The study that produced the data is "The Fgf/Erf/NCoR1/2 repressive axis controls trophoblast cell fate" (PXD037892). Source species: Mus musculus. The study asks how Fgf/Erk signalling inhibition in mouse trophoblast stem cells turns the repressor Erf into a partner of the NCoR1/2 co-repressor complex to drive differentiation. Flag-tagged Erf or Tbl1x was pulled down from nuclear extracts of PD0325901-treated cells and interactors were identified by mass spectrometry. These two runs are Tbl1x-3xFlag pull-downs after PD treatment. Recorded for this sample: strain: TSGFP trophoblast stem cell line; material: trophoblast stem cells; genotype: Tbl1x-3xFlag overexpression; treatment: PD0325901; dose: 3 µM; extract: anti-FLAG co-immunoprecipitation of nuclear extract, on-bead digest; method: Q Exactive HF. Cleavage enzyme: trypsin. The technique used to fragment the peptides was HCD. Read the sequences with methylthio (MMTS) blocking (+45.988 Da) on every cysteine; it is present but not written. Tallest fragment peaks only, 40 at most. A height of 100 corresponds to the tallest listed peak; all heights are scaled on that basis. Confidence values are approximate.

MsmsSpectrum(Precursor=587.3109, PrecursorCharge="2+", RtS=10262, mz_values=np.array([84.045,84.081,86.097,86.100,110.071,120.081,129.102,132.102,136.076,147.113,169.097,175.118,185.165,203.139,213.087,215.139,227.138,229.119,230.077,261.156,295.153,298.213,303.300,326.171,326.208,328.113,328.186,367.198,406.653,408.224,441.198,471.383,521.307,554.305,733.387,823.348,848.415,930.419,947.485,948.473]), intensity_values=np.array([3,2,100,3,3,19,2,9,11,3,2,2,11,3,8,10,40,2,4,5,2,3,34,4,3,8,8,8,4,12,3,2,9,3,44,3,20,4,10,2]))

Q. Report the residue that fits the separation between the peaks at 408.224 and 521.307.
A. The distance between the peaks is 113.083, which fits the residue mass of leucine or isoleucine (L/I), 113.084.

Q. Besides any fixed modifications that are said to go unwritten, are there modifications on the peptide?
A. Yes (acetylation on the N-terminus).

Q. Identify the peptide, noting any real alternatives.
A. [Acetyl]-ALVDPDIFNK
Probability: 0.99

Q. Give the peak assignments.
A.
86.097 immonium L/I
733.387 y6
227.138 b2
848.415 y7
120.081 immonium F
408.224 y3
947.485 y8
521.307 y4
328.186 internal LVD
328.113 internal DPD
367.198 y6^2
213.087 internal DP
261.156 y2
326.171 internal PDI
441.198 internal DPDI
326.208 b3
147.113 y1
298.213 a3
84.081 immonium K-17
229.119 internal DI
129.102 y1-18